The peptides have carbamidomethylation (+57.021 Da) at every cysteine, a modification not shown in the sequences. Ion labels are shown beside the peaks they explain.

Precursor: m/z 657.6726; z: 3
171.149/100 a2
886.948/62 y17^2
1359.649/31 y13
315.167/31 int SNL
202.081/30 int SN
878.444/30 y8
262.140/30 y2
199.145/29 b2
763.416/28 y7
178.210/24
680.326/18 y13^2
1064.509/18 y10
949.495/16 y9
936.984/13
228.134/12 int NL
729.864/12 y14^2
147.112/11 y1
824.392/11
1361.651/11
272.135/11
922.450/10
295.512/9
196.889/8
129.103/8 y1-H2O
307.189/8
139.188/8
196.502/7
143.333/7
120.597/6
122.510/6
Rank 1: VVSNLVSAHDAN(+0.98)STLTVDK [98%]
Mods: deamidation on N12
Elemental formula: C83H139N23O32
Intensity explained: 77%
Cleavages seen: 9 of 18
Order not fixed by the main ion series: S3-L5, S7-H9, S13-V17

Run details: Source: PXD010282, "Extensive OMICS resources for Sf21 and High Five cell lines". The study's record names Spodoptera frugiperda and Trichoplusia ni. Sample conditions: strain: High Five; material: cells; extract: tryptic peptides, high pH reversed-phase prefractionated; method: MaxQuant Andromeda peak list, HCD FTMS. The digesting enzyme was trypsin. Where isotope peaks gave a fragment's charge, it was converted to its singly charged m/z.